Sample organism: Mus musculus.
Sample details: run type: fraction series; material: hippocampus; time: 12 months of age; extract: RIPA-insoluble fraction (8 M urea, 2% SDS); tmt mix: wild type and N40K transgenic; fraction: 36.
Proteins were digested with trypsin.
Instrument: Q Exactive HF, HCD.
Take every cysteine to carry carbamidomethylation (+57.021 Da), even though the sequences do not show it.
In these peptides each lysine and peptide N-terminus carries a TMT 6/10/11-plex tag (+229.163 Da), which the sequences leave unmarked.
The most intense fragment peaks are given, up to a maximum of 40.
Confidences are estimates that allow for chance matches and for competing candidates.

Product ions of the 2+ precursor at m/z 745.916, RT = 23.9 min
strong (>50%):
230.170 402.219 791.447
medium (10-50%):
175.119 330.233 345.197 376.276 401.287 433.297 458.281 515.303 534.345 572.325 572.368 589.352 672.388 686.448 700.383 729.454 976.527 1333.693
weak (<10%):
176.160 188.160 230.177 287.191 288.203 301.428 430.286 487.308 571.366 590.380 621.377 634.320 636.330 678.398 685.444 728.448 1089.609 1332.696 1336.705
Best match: GDIGQP[Oxidation]GSTGK - strong
Elemental formula: C57[13C]8H109N15[15N]2O22; Theoretical neutral mass: 1489.8142 Da; Matched intensity: 58%; Organism: Mus musculus; Precursor neutral mass: 1489.817 Da; Residues the ladder does not order: none
Peak labels: 230.170 [cleaved tag], 287.191 [b1], 376.276 [y1], 402.219 [b2], 433.297 [y2], 487.308 [a3], 515.303 [b3], 534.345 [y3], 572.325 [b4], 621.377 [y4], 672.388 [a5], 678.398 [y5], 700.383 [b5], 791.447 [y6], 976.527 [y8], 1089.609 [y9]